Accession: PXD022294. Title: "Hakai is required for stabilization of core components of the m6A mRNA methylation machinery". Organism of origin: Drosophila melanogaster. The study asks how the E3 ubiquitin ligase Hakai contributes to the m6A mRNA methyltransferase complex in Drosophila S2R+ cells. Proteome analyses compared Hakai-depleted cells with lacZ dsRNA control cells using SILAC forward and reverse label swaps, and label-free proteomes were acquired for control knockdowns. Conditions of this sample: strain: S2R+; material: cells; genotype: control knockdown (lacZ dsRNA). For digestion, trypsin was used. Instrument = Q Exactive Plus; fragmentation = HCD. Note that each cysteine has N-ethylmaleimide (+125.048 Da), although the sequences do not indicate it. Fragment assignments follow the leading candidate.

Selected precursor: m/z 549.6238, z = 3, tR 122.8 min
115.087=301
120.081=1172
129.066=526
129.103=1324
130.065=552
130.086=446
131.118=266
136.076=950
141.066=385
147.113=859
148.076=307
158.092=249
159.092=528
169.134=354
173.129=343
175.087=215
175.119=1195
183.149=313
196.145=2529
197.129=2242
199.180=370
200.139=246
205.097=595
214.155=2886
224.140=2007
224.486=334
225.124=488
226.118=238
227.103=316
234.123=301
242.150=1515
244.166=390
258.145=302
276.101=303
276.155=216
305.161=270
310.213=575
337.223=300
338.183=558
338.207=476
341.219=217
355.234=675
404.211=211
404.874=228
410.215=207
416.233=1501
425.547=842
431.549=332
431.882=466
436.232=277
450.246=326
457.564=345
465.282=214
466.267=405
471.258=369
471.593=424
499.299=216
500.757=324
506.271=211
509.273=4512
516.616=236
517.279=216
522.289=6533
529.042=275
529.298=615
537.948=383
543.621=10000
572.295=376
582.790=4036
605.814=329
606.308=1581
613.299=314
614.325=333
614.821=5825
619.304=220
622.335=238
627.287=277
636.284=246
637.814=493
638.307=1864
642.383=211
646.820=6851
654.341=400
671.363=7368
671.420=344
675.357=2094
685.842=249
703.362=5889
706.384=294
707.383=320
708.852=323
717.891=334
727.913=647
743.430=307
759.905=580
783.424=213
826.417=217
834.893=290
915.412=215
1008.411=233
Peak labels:
175.119 y1 +R
450.246 y4 +GAF
675.357 y6 +PQ
338.183 y6^2+
416.233 y7^2+ +R
509.273 y8^2+ +W
582.790 y9^2+ +M[Oxidation]
646.820 y10^2+ +Q
431.549 y10^3+
703.362 y11^2+ +I
759.905 y12^2+ +L
242.150 b2 +QL
355.234 b3 +I
158.092 y1-17
305.161 y2-17
500.757 y8-17^2+
614.821 y10-64^2+
638.307 y10-17^2+
671.363 y11-64^2+
224.140 b2-18
225.124 b2-17
337.223 b3-18
338.207 b3-17
465.282 b4-18
466.267 b4-17
613.299 b5-17
654.341 b11-18^2+
214.155 a2
543.621 parent-18^3+
129.066 internal GA
226.118 internal PQ
276.101 internal QM[Oxidation]
120.081 immonium F
159.092 immonium W
431.882 y10^3+ isotope
Best hit: QLIQM[Oxidation]WRPQGAFR - near certain
Mods: oxidation on M5; Monoisotopic mass: 1645.8511 Da; Precursor error: -0.9 ppm; Explained intensity: 65%; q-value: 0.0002; Protein match: E3 SUMO-protein ligase RanBP2 (Nup358, A0A0B4K7J2); Position in protein: 365-377; Organism: Drosophila melanogaster
Probable co-eluting peptide: KAESILNEENCFK, charge 3, m/z 550.60; its peaks: y1 147.113, b2 200.139, b5 529.298, y4 636.284, b6 642.383, y7 1008.411